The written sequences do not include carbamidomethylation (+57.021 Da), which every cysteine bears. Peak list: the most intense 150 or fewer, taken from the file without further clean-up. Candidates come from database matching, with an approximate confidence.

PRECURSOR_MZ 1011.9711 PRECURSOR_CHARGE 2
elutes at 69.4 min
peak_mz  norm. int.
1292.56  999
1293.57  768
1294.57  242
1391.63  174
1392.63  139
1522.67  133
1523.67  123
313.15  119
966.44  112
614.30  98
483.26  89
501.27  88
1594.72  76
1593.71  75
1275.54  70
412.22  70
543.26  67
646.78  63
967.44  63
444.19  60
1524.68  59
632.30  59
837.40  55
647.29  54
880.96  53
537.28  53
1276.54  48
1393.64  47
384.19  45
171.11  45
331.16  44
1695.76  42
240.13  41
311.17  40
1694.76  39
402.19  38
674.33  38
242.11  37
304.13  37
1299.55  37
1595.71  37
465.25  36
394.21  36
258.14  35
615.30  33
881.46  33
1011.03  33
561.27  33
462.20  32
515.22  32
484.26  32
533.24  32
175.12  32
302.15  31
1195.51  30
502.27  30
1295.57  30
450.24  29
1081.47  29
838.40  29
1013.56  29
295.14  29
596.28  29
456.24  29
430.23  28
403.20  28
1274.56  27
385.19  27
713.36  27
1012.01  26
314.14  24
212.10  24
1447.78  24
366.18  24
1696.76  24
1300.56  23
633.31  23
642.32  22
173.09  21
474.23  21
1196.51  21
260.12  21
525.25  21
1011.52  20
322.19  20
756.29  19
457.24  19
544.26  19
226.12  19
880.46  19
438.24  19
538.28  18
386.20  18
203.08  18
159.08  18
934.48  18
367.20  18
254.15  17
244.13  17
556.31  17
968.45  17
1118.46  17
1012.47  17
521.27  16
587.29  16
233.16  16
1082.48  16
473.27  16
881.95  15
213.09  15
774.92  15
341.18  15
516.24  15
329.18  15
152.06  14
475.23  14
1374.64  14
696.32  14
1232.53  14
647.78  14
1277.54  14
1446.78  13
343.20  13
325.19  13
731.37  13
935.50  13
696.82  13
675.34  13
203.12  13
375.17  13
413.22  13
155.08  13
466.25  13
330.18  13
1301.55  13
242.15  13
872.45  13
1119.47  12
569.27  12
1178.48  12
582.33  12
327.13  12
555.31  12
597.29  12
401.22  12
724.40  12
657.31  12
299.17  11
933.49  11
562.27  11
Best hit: VASATAMVPNDEYHSQFR (confidence 99%)
Molecular formula: C87H131N25O29S; Calculated monoisotopic mass: 2021.9265 Da; Error: +0.6 ppm; Backbone bonds with an ion: 16 of 17; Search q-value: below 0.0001; Species: Ruegeria pomeroyi; Stretches of unproven order: V1-A2
Assignments:
| m/z | ion |
|---|---|
| 155.08 | internal-AT-H2O |
| 159.08 | internal-AS |
| 171.11 | b2 |
| 173.09 | internal-AT |
| 175.12 | y1 |
| 203.08 | internal-AM |
| 212.10 | internal-PN |
| 226.12 | internal-ATA-H2O |
| 240.13 | b3-H2O |
| 242.11 | internal-SAT-H2O |
| 244.13 | internal-ATA |
| 258.14 | b3 |
| 260.12 | internal-SAT |
| 302.15 | internal-AMV |
| 304.13 | internal-TAM |
| 311.17 | b4-H2O |
| 322.19 | y2 |
| 327.13 | internal-PND |
| 329.18 | b4 |
| 331.16 | internal-ASAT |
| 403.20 | internal-TAMV |
| 412.22 | b5-H2O |
| 413.22 | b5-H2O 13C |
| 430.23 | b5 |
| 450.24 | y3 |
| 473.27 | a6 |
| 483.26 | b6-H2O |
| 484.26 | b6-H2O 13C |
| 501.27 | b6 |
| 502.27 | b6 13C |
| 537.28 | y4 |
| 538.28 | y4 13C |
| 614.30 | b7-H2O |
| 615.30 | b7-H2O 13C |
| 632.30 | b7 |
| 633.31 | b7 13C |
| 646.78 | y10++ |
| 647.29 | y10++ 13C |
| 647.78 | y10++ 13C2 |
| 657.31 | y5-NH3 |
| 674.33 | y5 |
| 675.34 | y5 13C |
| 696.32 | y11++ |
| 696.82 | y11++ 13C |
| 713.36 | b8-H2O |
| 731.37 | b8 |
| 756.29 | internal-PNDEYH |
| 837.40 | y6 |
| 838.40 | y6 13C |
| 966.44 | y7 |
| 967.44 | y7 13C |
| 968.45 | y7 13C2 |
| 1081.47 | y8 |
| 1082.48 | y8 13C |
| 1178.48 | y9-NH3 |
| 1195.51 | y9 |
| 1196.51 | y9 13C |
| 1274.56 | y10-H2O |
| 1275.54 | y10-NH3 |
| 1276.54 | y10-NH3 13C |
| 1277.54 | y10-NH3 13C2 |
| 1292.56 | y10 |
| 1293.57 | y10 13C |
| 1294.57 | y10 13C2 |
| 1295.57 | y10 13C3 |
| 1391.63 | y11 |
| 1392.63 | y11 13C |
| 1393.64 | y11 13C2 |
| 1522.67 | y12 |
| 1523.67 | y12 13C |
| 1524.68 | y12 13C2 |
| 1593.71 | y13 |
| 1594.72 | y13 13C |
| 1595.71 | y13 13C2 |
| 1694.76 | y14 |
| 1695.76 | y14 13C |
| 1696.76 | y14 13C2 |

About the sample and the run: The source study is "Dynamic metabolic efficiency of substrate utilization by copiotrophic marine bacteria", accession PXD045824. The study covers Alteromonas macleodii and Ruegeria pomeroyi DSS-3. Sample details: strain: DSS-3; material: cells; medium: glucose + acetate. Digestion was done with trypsin. Instrument for these spectra: Orbitrap Fusion.